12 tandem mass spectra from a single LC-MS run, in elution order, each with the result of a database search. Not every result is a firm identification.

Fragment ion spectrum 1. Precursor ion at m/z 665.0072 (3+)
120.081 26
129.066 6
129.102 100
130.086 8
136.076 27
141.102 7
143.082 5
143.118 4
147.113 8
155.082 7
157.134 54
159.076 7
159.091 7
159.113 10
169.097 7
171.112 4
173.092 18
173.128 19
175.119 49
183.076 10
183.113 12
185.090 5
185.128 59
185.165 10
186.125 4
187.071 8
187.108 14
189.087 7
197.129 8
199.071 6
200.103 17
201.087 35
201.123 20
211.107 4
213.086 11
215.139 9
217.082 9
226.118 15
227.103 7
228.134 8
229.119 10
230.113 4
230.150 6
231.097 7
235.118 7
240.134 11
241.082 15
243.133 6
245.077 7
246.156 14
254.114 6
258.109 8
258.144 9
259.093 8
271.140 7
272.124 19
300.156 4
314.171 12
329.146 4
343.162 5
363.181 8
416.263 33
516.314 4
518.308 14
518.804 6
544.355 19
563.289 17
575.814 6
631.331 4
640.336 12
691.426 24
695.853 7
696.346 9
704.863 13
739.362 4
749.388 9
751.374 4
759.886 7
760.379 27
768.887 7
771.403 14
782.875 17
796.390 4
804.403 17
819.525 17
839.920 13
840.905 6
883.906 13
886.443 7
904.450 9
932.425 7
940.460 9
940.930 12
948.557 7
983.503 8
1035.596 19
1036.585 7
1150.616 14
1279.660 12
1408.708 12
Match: LAEAAQEEDSEKFKGIAR at M+1, very high
Modifications: none
Peak identities: y_1 (175.119), y_2 (246.156), y_4 (416.263), y_5 (544.355), y_6 (691.426), y_7 (819.525), y_8 (948.557), y_9 (1035.596), y_9^2 (518.308), y_10 (1150.616), y_10^2 (575.814), y_11 (1279.660), y_11^2 (640.336), y_12 (1408.708), y_12^2 (704.863), y_13^2 (768.887), y_14^2 (804.403), y_15^2 (839.920), y_16^2 (904.450), b_2 (185.128), b_3 (314.171), y_11-H2O^2 (631.331), y_12-H2O^2 (695.853), y_12-NH3^2 (696.346), y_13-H2O^2 (759.886), y_13-NH3^2 (760.379), a_2 (157.134), int. AA (143.082), int. GI-CO (143.118), int. GI (171.112), int. AE-CO (173.092), int. AE-H2O (183.076), int. KG (186.125), int. SE-CO (189.087), int. SE-H2O (199.071), int. AQ (200.103), int. AE (201.087), int. SE (217.082), int. QE-CO (230.113), int. EK-CO (230.150), int. EE-CO (231.097), int. EK-H2O (240.134), int. EE-H2O (241.082), int. ED (245.077), int. AEA-H2O (254.114), int. QE (258.109), int. EK (258.144), int. EE (259.093), int. AAQ (271.140), int. AEA (272.124), int. AQE (329.146), int. AEAA (343.162), imm. F (120.081)

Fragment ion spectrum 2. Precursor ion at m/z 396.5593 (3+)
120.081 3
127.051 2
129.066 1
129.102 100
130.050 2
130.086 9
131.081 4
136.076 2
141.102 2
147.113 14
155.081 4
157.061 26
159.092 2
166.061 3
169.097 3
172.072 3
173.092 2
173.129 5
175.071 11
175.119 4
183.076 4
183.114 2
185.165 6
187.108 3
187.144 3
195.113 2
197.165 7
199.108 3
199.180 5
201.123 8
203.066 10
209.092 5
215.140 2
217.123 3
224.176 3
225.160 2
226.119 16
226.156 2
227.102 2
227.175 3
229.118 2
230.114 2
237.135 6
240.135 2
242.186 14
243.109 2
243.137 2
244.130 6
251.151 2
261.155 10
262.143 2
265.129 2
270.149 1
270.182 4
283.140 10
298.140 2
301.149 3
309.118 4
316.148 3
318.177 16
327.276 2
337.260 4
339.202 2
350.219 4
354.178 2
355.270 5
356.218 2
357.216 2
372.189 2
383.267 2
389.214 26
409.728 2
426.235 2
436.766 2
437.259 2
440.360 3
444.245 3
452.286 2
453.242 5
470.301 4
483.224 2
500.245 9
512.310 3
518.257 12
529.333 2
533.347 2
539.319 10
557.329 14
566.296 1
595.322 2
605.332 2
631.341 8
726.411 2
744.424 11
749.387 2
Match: SDLKLIEAGNK, very high
Modifications: none; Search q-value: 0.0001
Peak identities: y_1 (147.113), y_2 (261.155), y_2^2 (131.081), y_3 (318.177), y_4 (389.214), y_4^2 (195.113), y_5 (518.257), y_6 (631.341), y_7 (744.424), y_8^2 (436.766), b_2 (203.066), b_3 (316.148), b_4 (444.245), b_5 (557.329), y_1-H2O (129.102), y_1-NH3 (130.086), y_2-NH3 (244.130), y_3-NH3 (301.149), y_4-NH3 (372.189), y_5-H2O (500.245), y_7-H2O (726.411), b_3-H2O (298.140), b_4-H2O (426.235), b_5-H2O (539.319), a_2 (175.071), a_5 (529.333), int. AGN (243.109), int. LKL (355.270), int. LIE (356.218), int. DLK (357.216), int. DLKL (470.301)

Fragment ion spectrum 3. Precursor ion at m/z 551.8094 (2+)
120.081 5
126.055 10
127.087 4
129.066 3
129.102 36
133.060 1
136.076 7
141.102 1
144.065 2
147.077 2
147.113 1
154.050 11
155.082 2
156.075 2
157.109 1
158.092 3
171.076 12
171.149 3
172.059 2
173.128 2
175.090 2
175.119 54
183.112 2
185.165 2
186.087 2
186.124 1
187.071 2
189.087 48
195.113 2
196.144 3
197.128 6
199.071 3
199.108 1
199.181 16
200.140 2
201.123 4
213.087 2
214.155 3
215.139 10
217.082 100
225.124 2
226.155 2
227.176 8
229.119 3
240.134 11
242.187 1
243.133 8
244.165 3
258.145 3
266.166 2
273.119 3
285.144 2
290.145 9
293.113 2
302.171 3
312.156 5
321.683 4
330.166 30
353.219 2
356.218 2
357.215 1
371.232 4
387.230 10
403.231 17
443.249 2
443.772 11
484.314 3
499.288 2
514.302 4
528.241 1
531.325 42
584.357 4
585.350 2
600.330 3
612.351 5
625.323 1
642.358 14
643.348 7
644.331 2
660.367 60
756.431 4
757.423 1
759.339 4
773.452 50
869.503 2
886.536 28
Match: SELLEKIDR, very high
Modifications: none; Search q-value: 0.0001
Peak identities: y_1 (175.119), y_2 (290.145), y_3 (403.231), y_4 (531.325), y_4^2 (266.166), y_5 (660.367), y_6 (773.452), y_6^2 (387.230), y_7 (886.536), y_7^2 (443.772), b_2 (217.082), b_3 (330.166), b_4 (443.249), y_1-H2O (157.109), y_1-NH3 (158.092), y_2-NH3 (273.119), y_4-NH3 (514.302), y_5-H2O (642.358), y_5-H2O^2 (321.683), y_6-NH3 (756.431), y_7-NH3 (869.503), y_8-H2O^2 (499.288), b_2-H2O (199.071), b_3-H2O (312.156), a_2 (189.087), a_3 (302.171), int. LL-CO (199.181), int. ID-CO (201.123), int. EL-CO (215.139), int. EL-H2O (225.124), int. LL (227.176), int. ID (229.119), int. EK-H2O (240.134), int. KI (242.187), int. EL (243.133), int. EK (258.145), int. ELL (356.218), int. KID (357.215), int. LLEK (484.314)

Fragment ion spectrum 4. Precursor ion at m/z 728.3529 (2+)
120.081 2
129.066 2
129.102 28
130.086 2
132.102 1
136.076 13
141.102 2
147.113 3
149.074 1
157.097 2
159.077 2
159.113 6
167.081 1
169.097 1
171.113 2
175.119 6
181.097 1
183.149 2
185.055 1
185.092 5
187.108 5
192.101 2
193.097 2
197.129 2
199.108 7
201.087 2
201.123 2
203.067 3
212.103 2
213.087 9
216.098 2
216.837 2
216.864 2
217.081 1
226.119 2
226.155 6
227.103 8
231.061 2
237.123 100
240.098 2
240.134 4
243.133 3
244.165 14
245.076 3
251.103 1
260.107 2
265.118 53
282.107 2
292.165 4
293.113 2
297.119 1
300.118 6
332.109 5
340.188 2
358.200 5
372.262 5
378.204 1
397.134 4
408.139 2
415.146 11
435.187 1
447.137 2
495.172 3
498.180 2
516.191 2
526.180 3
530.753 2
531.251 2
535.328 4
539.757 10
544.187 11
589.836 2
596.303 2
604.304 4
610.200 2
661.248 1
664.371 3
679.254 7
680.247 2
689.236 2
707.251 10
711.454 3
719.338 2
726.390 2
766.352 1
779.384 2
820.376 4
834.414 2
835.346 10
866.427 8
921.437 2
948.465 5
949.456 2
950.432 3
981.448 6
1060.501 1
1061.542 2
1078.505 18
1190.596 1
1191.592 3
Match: TYLPDSDEYKPK, very high
Modifications: none; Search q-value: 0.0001
Peak identities: y_1 (147.113), y_2 (244.165), y_3 (372.262), y_4 (535.328), y_5 (664.371), y_6 (779.384), y_7 (866.427), y_8 (981.448), y_9 (1078.505), y_9^2 (539.757), y_10 (1191.592), y_10^2 (596.303), b_2 (265.118), b_3 (378.204), y_1-H2O (129.102), y_1-NH3 (130.086), y_2-H2O (226.155), y_9-H2O (1060.501), y_9-H2O^2 (530.753), y_9-NH3^2 (531.251), a_2 (237.123), int. DS-H2O (185.055), int. PD-CO (185.092), int. DS (203.067), int. PD (213.087), int. DE-CO (217.081), int. DE (245.076), int. PDS-H2O (282.107), int. YK (292.165), int. EY (293.113), int. PDS (300.118), int. SDE (332.109), int. DEY (408.139), int. PDSD (415.146), int. DSDE (447.137), int. SDEY (495.172), int. PDSDE (544.187), int. PDSDEY (707.251), imm. Y (136.076)

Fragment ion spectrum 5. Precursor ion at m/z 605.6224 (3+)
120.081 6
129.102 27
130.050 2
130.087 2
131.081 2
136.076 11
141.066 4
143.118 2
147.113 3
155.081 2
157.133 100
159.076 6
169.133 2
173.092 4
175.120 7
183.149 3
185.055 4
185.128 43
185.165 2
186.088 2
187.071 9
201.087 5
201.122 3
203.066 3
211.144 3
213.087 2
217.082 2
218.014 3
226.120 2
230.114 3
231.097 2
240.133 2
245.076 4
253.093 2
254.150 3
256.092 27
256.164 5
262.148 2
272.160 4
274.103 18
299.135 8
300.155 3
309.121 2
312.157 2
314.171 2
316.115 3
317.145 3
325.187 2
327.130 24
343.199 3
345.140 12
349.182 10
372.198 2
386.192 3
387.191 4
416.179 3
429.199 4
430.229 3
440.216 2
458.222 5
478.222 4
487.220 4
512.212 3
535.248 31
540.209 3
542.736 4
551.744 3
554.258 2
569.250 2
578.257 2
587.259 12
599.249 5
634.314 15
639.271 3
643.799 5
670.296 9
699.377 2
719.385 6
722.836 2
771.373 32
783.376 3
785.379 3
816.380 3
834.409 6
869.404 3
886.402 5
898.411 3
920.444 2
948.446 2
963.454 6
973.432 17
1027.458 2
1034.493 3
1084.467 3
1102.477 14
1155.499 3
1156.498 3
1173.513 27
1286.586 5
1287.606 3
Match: AIADSAIAESDHVGESSR, very high
Modifications: none; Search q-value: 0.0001
Peak identities: y_1 (175.120), y_2 (262.148), y_3 (349.182), y_4 (478.222), y_5 (535.248), y_6 (634.314), y_7 (771.373), y_7^2 (386.192), y_8 (886.402), y_9 (973.432), y_9^2 (487.220), y_10 (1102.477), y_10^2 (551.744), y_11 (1173.513), y_11^2 (587.259), y_12 (1286.586), y_12^2 (643.799), y_14^2 (722.836), b_2 (185.128), b_3 (256.164), b_5 (458.222), y_10-H2O (1084.467), y_10-H2O^2 (542.736), y_11-H2O (1155.499), y_11-NH3 (1156.498), y_11-H2O^2 (578.257), b_5-H2O (440.216), a_2 (157.133), a_5 (430.229), int. SA-CO (131.081), int. SA-H2O (141.066), int. SA (159.076), int. AE-CO (173.092), int. DS-H2O (185.055), int. AD (187.071), int. AE (201.087), int. DS (203.066), int. ES (217.082), int. DH (253.093), int. SAI-H2O (254.150), int. ADS-H2O (256.092), int. SAI (272.160), int. ADS (274.103), int. IAD (300.155), int. IAE (314.171), int. SAIA (343.199), int. ADSA (345.140)

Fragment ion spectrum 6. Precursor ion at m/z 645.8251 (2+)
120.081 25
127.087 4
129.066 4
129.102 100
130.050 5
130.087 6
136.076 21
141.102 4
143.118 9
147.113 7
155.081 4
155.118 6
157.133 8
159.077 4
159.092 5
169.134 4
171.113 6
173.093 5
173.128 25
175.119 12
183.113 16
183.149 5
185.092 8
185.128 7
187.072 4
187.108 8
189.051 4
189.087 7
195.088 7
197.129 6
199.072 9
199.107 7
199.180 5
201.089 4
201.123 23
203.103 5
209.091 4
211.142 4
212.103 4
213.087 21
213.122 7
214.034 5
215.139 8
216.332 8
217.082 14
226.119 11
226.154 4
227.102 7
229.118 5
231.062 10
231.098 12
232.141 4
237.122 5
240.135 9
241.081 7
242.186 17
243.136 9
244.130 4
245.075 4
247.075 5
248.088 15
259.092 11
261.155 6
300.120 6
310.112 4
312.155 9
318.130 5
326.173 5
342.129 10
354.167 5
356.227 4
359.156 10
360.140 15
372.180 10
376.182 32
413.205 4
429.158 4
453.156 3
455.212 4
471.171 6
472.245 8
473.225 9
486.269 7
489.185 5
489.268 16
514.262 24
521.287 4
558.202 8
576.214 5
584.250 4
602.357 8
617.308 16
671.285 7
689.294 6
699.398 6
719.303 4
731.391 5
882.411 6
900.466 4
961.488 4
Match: LSETEEILKND, very high
Modifications: none; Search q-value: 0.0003
Peak identities: y_2 (248.088), y_3 (376.182), y_4 (489.268), y_5 (602.357), y_6 (731.391), y_8 (961.488), b_2 (201.123), b_6 (689.294), y_2-NH3 (231.062), y_3-NH3 (359.156), y_4-NH3 (472.245), b_2-H2O (183.113), b_3-H2O (312.155), b_4-H2O (413.205), b_6-H2O (671.285), a_2 (173.128), int. SET-H2O (300.120), int. SET (318.130), int. ETE-H2O (342.129), int. EEI-H2O (354.167), int. LKN (356.227), int. ETE (360.140), int. EEI (372.180), int. TEEI (473.225), int. ETEE (489.185)

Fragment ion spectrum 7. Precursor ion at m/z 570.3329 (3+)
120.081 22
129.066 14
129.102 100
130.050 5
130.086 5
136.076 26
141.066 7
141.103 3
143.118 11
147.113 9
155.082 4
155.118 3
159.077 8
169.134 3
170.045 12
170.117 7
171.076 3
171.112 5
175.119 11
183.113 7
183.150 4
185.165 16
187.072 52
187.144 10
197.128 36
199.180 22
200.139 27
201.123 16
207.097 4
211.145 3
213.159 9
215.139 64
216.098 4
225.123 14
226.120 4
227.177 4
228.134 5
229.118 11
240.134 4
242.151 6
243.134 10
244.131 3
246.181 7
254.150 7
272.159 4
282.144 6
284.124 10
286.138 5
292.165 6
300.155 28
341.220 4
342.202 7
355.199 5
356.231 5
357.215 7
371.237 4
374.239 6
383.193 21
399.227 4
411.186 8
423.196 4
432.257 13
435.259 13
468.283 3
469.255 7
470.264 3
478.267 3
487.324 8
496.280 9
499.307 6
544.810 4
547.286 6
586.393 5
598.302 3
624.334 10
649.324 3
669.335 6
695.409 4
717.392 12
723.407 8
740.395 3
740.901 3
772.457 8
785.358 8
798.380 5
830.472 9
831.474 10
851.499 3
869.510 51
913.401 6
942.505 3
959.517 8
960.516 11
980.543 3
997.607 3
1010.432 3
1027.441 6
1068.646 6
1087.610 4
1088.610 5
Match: EIGELVAKPGEVIQVK, very high
Modifications: none; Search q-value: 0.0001
Peak identities: y_1 (147.113), y_2 (246.181), y_3 (374.239), y_4 (487.324), y_5 (586.393), y_7 (772.457), y_8 (869.510), y_8^2 (435.259), y_9 (997.607), y_9^2 (499.307), y_10 (1068.646), b_2 (243.134), b_3 (300.155), y_1-H2O (129.102), y_1-NH3 (130.086), y_3-H2O (356.231), y_3-NH3 (357.215), y_8-H2O (851.499), b_2-H2O (225.123), b_3-H2O (282.144), b_4-H2O (411.186), b_14-H2O^2 (723.407), a_2 (215.139), a_3 (272.159), int. PGE (284.124), int. GEV (286.138), int. VIQ (341.220), int. ELV (342.202), int. PGEV (383.193), int. GELV (399.227), int. EVIQ (470.264), int. PGEVI (496.280), int. PGEVIQ (624.334)

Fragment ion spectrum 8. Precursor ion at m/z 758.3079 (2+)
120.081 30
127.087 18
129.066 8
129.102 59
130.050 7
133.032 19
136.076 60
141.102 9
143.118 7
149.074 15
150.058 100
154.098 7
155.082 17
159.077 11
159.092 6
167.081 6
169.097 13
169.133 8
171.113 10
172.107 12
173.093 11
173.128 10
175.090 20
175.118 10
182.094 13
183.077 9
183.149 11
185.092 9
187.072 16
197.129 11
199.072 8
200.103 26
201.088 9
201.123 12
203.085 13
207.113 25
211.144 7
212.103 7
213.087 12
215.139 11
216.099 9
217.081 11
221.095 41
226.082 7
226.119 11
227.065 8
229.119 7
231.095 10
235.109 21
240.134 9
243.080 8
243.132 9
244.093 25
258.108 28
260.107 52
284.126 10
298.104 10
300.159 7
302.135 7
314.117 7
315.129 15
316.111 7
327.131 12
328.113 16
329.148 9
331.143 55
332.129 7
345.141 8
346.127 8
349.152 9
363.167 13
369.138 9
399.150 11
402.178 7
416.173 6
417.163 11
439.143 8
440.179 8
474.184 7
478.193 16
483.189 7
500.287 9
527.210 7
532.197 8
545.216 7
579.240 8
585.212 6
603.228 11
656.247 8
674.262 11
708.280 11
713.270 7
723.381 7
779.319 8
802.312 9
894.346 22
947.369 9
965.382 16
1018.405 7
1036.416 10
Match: YAQDTEADAAMQAM, very high
Modifications: none; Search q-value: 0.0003
Peak identities: y_1 (150.058), y_2 (221.095), y_3 (349.152), b_2 (235.109), b_3 (363.167), b_4 (478.193), b_5 (579.240), b_6 (708.280), b_7 (779.319), b_8 (894.346), b_9 (965.382), b_10 (1036.416), y_2-H2O (203.085), y_3-H2O (331.143), y_3-NH3 (332.129), b_9-H2O (947.369), b_10-H2O (1018.405), a_2 (207.113), int. ADA (258.108), int. TEA-H2O (284.126), int. EAD-H2O (298.104), int. TEA (302.135), int. AQD (315.129), int. EAD (316.111), int. QDT-H2O (327.131), int. QDT (345.141), int. AAMQ (402.178), int. AQDT (416.173), int. DTEA (417.163), int. QDTE (474.184), imm. Y (136.076)

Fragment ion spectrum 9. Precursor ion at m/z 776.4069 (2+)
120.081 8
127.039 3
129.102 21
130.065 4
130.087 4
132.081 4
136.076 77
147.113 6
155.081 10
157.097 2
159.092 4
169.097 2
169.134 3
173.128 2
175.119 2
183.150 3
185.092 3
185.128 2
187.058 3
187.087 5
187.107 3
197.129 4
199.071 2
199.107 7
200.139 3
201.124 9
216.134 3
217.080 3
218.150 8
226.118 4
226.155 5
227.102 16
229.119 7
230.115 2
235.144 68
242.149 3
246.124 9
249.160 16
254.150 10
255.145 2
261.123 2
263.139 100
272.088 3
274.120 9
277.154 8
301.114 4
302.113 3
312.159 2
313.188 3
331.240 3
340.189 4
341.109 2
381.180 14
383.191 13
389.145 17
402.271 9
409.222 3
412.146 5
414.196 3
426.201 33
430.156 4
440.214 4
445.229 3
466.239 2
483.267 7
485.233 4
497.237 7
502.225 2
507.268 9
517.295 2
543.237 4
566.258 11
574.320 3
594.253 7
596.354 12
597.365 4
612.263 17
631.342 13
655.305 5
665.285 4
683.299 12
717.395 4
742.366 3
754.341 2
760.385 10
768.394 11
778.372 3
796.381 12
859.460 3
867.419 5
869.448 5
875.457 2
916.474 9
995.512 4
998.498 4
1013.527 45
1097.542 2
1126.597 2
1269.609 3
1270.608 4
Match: YVYLPGVEGGDAIAK, very high
Modifications: none; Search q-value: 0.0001
Peak identities: y_1 (147.113), y_2 (218.150), y_4 (402.271), y_5 (517.295), y_6 (574.320), y_7 (631.342), y_8 (760.385), y_9 (859.460), y_10 (916.474), y_11 (1013.527), y_11^2 (507.268), b_2 (263.139), b_3 (426.201), y_1-H2O (129.102), y_1-NH3 (130.087), y_2-H2O (200.139), y_2-NH3 (201.124), y_11-H2O (995.512), a_2 (235.144), int. PG (155.081), int. GV (157.097), int. AI (185.128), int. VE (229.119), int. YL-CO (249.160), int. PGV (254.150), int. YL (277.154), int. GGDA (301.114), int. PGVE (383.191), int. PGVEG (440.214), int. PGVEGG (497.237), imm. Y (136.076)

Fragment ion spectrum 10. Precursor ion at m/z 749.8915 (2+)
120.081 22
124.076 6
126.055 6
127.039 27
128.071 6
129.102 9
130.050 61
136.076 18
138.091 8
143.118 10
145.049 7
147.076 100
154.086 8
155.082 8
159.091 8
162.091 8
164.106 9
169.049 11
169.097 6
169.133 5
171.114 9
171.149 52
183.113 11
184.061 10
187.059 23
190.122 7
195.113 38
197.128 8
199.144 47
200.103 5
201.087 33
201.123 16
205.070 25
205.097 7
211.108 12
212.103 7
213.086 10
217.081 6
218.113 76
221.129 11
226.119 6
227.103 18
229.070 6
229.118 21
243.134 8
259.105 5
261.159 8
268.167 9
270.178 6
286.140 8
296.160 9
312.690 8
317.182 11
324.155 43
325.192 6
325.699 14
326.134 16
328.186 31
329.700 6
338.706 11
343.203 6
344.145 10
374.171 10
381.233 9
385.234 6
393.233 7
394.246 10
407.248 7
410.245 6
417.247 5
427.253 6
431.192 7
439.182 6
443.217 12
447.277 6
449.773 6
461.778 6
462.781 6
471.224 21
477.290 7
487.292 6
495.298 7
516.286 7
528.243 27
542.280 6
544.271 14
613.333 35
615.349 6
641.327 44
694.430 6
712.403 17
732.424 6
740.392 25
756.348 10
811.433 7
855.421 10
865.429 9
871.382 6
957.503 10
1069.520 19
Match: VVEVDPPEFGIVAQ, very high
Modifications: none; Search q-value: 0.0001
Peak identities: y_1 (147.076), y_2 (218.113), y_3 (317.182), y_5 (487.292), y_9 (957.503), b_2 (199.144), b_3 (328.186), b_4 (427.253), b_5 (542.280), b_8 (865.429), b_10 (1069.520), y_1-NH3 (130.050), y_2-H2O (200.103), y_2-NH3 (201.087), a_2 (171.149), int. PPE (324.155), int. EVD-H2O (326.134), int. EVD (344.145), int. PEF (374.171), int. FGIV (417.247), int. PEFG (431.192), int. DPPE (439.182), int. PPEF (471.224), int. PPEFG (528.243), int. PPEFGI (641.327), imm. F (120.081)

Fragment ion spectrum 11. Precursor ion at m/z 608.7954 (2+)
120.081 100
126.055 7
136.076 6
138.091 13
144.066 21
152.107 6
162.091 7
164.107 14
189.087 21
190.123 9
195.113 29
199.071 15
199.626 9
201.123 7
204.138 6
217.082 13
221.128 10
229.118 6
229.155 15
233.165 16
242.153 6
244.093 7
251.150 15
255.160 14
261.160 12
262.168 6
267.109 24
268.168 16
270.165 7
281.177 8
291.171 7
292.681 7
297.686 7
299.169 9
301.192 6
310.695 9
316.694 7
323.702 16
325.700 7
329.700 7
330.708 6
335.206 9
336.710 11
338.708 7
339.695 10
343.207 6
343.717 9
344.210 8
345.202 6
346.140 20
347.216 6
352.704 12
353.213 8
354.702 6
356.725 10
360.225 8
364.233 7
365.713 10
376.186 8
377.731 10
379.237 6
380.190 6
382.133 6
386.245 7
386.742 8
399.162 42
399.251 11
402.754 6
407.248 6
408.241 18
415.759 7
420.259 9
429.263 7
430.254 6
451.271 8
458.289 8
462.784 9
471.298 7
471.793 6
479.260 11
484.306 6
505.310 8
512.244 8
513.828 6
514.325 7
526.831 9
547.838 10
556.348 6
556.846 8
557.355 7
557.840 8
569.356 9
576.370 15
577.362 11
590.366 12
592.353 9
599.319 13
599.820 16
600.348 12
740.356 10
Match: DTFLDLLHEN, moderate
Peak identities: y_3 (399.162), y_4 (512.244), y_6 (740.356), b_2 (217.082), y_2-H2O (244.093), y_3-NH3 (382.133), b_2-H2O (199.071), b_3-H2O (346.140), a_2 (189.087), int. LLH (364.233), int. FLD (376.186), int. LHE (380.190), int. DLLH (479.260), imm. F (120.081)

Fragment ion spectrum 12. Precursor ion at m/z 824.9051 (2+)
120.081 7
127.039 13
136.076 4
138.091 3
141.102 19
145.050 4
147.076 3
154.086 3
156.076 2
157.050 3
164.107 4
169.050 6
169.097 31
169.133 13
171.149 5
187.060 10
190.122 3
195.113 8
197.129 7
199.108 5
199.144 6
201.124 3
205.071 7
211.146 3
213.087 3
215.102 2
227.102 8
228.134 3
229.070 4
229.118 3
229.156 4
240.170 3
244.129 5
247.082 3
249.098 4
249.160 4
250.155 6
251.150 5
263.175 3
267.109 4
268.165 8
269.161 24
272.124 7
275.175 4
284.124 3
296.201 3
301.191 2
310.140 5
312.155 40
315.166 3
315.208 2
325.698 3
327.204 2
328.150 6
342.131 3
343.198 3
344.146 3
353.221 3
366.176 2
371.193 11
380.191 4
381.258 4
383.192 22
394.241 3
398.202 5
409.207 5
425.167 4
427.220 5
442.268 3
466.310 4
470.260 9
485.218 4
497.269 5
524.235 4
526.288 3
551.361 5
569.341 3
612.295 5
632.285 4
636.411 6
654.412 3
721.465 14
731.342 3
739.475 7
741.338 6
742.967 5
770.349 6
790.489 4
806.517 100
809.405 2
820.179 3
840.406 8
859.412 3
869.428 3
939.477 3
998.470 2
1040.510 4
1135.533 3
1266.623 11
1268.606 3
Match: APVDPETVVEDVEHL, very high
Modifications: none; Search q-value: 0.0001
Peak identities: y_2 (269.161), y_3 (398.202), y_4 (497.269), y_5 (612.295), y_6 (741.338), y_7 (840.406), y_8 (939.477), y_9 (1040.510), y_11 (1266.623), b_2 (169.097), b_3 (268.165), b_4 (383.192), b_8 (809.405), y_2-H2O (251.150), y_3-H2O (380.191), b_3-H2O (250.155), a_2 (141.102), a_3 (240.170), int. PET-H2O (310.140), int. PVD (312.155), int. PET (328.150), int. DPE (342.131), int. VED (344.146), int. VEH (366.176), int. PVDP (409.207), int. PETV (427.220), int. PETVV (526.288)

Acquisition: The study profiles surface-exposed and secreted proteins of allergenic fungal conidia by trypsin shaving, comparing the Aspergillus fumigatus surface proteome across growth temperatures and germination stages, and extends the comparison to Alternaria alternata, Penicillium rubens and Cladosporium herbarum. Recorded for this sample: organism: Alternaria alternata; material: resting conidia. The enzyme used for digestion was trypsin. Data acquired on Q Exactive.